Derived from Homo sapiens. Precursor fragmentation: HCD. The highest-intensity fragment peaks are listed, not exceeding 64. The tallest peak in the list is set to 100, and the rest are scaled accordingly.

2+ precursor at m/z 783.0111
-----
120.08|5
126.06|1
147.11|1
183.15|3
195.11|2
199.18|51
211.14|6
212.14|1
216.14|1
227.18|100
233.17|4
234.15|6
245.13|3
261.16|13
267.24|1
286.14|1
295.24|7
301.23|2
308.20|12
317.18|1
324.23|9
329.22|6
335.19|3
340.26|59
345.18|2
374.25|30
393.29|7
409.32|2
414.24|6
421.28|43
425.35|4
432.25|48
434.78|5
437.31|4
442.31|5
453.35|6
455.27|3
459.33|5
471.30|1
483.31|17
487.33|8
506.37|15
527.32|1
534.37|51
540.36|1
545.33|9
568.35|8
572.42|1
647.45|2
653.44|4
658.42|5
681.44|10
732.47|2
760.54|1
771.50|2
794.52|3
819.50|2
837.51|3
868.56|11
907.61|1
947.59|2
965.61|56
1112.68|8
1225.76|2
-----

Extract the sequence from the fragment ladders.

Precursor m/z 783.0111 at 2+ works out to 1564.008 Da neutral mass.

Starting from water plus a proton (19.018), the y series reads from the C-terminus:
y1 147.11: +128.09 = K
y2 234.15: +87.04 = S
y3 335.19: +101.04 = T
y4 432.25: +97.06 = P
y5 545.33: +113.08 = L/I
y6 658.42: +113.09 = L/I
y7 771.50: +113.08 = L/I
y8 868.56: +97.06 = P
y9 965.61: +97.05 = P
y10 1112.68: +147.07 = F
y11 1225.76: +113.08 = L/I
The gap from the last y ion to the whole peptide (MH+) is 339.25, which corresponds to a gap (residues unknown)

For the b series, read from the N-terminus and start from a proton (1.007):
b2 227.18: +226.17 = perhaps L/I + L/I
b3 340.26: +113.08 = L/I
b4 453.35: +113.09 = L/I
b ion 794.52: +341.17 = a gap (residues unknown)
b ion 907.61: +113.09 = L/I

Combined: [226.17 Da]LLFPPLLLPTSK. These steps give only the mass of each gap. Mass does not tell L from I, so L stands for either.

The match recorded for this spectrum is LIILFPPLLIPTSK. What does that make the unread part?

LI accounts for the 226.17 gap (calc. 226.168).
Peptide mass: 1564.000 Da (calculated).

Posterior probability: 99%
Identified fragments: y1 at 147.11 | y2 at 234.15 | y3 at 335.19 | y4 at 432.25 | y5 at 545.33 | y6 at 658.42 | y7 at 771.50 | y8 at 868.56 | y8(2+) at 434.78 | y9 at 965.61 | y9(2+) at 483.31 | y10 at 1112.68 | y11 at 1225.76 | b2 at 227.18 | b3 at 340.26 | b4 at 453.35 | b7 at 794.52 | b8 at 907.61 | y2-H2O at 216.14 | y3-H2O at 317.18 | y4-H2O at 414.24 | y5-H2O at 527.32 | y9-H2O at 947.59 | a2 at 199.18 | a4 at 425.35 | internal PL-CO at 183.15 | internal PP at 195.11 | internal PL at 211.14 | internal LF-CO at 233.17 | internal FP at 245.13 | internal LF at 261.16 | internal PTS at 286.14 | internal PPL at 308.20 | internal PLL at 324.23 | internal ILF at 374.25 | internal PPLL at 421.28 | internal PLLI at 437.31 | internal LFPP at 455.27 | internal ILFP at 471.30 | internal IILF at 487.33 | internal PPLLI at 534.37 | imm. F at 120.08